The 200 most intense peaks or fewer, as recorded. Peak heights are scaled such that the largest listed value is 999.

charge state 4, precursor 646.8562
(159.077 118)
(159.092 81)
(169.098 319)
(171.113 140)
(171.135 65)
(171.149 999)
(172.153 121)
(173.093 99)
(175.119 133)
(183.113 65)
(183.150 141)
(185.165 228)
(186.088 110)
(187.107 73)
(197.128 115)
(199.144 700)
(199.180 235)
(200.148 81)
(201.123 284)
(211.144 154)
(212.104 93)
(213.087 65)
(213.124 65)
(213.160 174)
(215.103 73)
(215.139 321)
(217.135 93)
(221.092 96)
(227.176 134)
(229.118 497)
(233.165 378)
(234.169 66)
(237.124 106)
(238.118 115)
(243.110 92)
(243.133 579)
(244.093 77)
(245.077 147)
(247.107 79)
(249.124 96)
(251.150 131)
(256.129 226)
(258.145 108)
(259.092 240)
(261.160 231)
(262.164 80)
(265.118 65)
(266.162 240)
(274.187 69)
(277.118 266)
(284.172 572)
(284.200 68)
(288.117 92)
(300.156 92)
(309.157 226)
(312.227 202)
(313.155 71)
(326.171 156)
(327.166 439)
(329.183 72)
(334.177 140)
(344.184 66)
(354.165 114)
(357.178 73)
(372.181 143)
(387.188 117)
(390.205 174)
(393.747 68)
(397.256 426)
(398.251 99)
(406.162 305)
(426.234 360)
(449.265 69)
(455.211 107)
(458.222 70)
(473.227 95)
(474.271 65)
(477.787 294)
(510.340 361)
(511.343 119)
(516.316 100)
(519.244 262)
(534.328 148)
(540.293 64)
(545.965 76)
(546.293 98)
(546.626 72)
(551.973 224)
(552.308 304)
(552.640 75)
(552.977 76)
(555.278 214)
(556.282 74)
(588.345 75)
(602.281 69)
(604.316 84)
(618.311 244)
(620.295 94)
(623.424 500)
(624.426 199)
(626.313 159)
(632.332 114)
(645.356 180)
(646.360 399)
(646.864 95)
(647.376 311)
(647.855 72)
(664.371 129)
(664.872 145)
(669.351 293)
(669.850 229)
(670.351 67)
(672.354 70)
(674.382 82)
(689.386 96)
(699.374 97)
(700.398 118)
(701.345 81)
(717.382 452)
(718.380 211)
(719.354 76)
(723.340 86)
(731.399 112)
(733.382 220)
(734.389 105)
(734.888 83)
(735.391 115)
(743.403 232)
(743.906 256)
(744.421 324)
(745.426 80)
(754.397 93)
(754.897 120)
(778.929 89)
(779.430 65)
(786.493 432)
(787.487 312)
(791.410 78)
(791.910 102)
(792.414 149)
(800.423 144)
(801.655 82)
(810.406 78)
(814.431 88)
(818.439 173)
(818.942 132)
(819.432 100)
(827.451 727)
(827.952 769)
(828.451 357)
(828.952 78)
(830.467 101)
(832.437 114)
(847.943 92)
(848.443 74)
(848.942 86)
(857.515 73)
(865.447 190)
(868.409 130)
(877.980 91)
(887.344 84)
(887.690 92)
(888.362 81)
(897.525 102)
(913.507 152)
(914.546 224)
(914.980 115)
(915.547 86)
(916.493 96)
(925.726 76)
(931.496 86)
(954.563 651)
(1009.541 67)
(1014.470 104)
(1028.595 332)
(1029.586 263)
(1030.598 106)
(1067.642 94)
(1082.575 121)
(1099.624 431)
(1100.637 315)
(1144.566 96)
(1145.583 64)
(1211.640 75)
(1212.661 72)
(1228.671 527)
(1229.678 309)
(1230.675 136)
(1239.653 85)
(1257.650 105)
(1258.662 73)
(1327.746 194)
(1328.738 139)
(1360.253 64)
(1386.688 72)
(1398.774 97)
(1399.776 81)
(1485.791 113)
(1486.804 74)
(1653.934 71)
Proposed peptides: {"VVLFEELTPASAVEANQYLIIHK": 0.99}
Modifications: none | Theoretical neutral mass: 2583.3948 Da | Mass error: +0.3 ppm | Intensity explained: 46% | Protein match: Metallo-beta-lactamase domain-containing protein (aq_990, O67114)
Assignments: 171.149 a2+, 172.153 a2+ isotope, 199.144 b2+, 200.148 b2+ isotope, 238.118 int(PAS-H2O), 256.129 int(PAS), 258.145 int(SAV), 266.162 y2-H2O+, 284.172 y2+, 300.156 int(AVE), 312.227 b3+, 326.171 int(ELT-H2O), 327.166 int(PASA), 329.183 int(ASAV), 344.184 int(ELT), 357.178 int(TPAS), 387.188 int(SAVE), 390.205 int(LFE), 393.747 y6++, 397.256 y3+, 406.162 int(FEE), 426.234 int(PASAV), 449.265 y7-NH3++, 473.227 int(EELT), 510.340 y4+, 511.343 y4+ isotope, 519.244 int(LFEE), 551.973 y15+++, 552.308 y15+++ isotope, 552.640 y15+++ 2nd isotope, 552.977 y15+++ 3rd isotope, 555.278 int(PASAVE), 556.282 int(PASAVE) isotope, 588.345 b5+, 623.424 y5+, 624.426 y5+ isotope, 664.371 y11++, 664.872 y11++ isotope, 689.386 a6+, 699.374 b6-H2O+, 717.382 b6+, 718.380 b6+ isotope, 743.403 y13++, 743.906 y13++ isotope, 778.929 y14++, 779.430 y14++ isotope, 786.493 y6+, 818.439 y15-H2O++, 818.942 y15-H2O++ isotope, 827.451 y15++, 827.952 y15++ isotope, 828.451 y15++ 2nd isotope, 828.952 y15++ 3rd isotope, 830.467 b7+, 877.980 y16++, 897.525 y7-NH3+, 913.507 b8-H2O+, 914.546 y7+, 915.547 y7+ isotope, 1028.595 y8+, 1211.640 y10-NH3+, 1228.671 y10+, 1229.678 y10+ isotope, 1230.675 y10+ 2nd isotope, 1239.653 b12-H2O+, 1327.746 y11+, 1328.738 y11+ isotope, 1398.774 y12+, 1399.776 y12+ isotope, 1485.791 b14+, 1486.804 b14+ isotope

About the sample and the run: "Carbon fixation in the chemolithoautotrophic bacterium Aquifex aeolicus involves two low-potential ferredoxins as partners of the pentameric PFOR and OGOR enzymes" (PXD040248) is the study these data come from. The biological material was derived from Aquifex aeolicus. Conditions of this sample: strain: VF5; material: cells; medium: SME mineral medium with thiosulfate under H2/CO2; time: late exponential phase; extract: total protein extract (5% SDS), S-Trap digestion. Cleavage enzyme: trypsin. Precursors were fragmented using HCD; instrument: Q Exactive.